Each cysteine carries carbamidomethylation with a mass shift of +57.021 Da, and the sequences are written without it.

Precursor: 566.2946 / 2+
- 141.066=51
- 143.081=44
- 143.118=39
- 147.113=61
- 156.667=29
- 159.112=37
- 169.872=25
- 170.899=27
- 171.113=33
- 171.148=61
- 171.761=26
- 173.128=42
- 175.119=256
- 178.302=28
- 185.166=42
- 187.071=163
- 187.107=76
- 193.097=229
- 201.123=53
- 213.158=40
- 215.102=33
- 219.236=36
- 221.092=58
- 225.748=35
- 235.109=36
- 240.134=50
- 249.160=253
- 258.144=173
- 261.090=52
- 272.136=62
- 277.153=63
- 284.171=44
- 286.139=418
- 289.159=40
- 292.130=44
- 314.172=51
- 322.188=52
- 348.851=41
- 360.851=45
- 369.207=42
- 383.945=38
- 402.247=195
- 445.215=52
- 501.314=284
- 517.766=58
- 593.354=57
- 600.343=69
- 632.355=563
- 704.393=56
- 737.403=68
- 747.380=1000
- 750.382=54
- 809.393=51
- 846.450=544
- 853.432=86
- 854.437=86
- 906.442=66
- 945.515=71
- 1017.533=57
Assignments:
175.12 → y1+
289.16 → y2+
402.25 → y3+
501.31 → y4+
632.36 → y5+
747.38 → y6+
846.45 → y7+
945.52 → y8+
187.07 → b2+
286.14 → b3+
272.14 → y2-NH3+
258.14 → a3+
185.17 → internal VI-CO
187.11 → internal DV-CO
213.16 → internal VI
215.10 → internal DV
314.17 → internal DVV
Sequence: ADVVDMVINR, almost certain, 99%
Formula: C47H82N14O16S
Bonds covered: 8 of 9
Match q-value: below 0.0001
Observed mass: 1130.575 Da

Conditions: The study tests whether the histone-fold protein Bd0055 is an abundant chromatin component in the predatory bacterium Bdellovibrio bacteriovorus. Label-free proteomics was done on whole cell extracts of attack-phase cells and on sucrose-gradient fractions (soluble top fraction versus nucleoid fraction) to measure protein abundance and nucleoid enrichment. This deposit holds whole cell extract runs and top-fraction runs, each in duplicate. Sample details: organism: Bdellovibrio bacteriovorus; material: cells; extract: whole cell extract; method: Q Exactive, HCD, 120 min gradient. The protease used was trypsin. Fragment ions were generated by HCD.